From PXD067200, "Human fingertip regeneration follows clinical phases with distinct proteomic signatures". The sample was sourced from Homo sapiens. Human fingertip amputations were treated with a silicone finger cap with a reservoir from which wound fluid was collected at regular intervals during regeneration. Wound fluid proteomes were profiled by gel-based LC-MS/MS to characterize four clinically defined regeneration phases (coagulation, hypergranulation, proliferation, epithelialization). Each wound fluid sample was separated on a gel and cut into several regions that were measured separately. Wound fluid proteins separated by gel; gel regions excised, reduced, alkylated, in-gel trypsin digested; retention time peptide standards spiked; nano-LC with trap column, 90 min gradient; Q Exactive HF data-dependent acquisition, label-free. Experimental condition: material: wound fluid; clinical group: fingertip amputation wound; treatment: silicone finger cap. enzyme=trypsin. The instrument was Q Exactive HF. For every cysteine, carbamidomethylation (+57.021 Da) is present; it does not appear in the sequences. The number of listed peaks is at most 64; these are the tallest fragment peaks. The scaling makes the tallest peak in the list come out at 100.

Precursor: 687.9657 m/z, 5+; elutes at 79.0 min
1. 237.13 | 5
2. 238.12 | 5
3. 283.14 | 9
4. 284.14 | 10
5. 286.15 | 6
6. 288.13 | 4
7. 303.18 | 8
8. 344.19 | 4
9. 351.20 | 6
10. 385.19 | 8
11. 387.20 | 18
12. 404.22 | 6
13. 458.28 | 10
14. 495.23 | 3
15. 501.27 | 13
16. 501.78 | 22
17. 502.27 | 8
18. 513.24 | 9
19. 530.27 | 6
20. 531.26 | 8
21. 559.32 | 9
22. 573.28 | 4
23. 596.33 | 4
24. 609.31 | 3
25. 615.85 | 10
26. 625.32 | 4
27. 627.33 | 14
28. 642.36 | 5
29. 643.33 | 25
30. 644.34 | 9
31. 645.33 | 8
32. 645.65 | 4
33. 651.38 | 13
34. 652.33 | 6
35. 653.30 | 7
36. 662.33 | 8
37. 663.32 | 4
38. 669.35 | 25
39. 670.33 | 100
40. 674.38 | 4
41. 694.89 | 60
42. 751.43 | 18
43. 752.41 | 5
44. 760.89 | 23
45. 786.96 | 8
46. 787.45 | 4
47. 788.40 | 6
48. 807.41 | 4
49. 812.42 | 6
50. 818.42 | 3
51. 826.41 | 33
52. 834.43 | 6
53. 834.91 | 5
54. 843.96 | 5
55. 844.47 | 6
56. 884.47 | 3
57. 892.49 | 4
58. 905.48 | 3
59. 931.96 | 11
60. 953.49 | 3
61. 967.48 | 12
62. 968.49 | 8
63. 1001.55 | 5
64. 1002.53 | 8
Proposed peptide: KVADALTNAVAHVDDMPNALSALSDLHAHK[Acetyl]LR
Probability correct: 0.30
Next best: none of these [0.70]
Measured neutral mass: 3434.792 Da
Ion assignments:
- 596.33: b12^2
- 760.89: b15^2
- 787.45: y14^2
- 818.42: y22^3
- 826.41: b16^2
- 844.47: y15^2
- 884.47: b9
- 931.96: b18^2
- 967.48: b19^2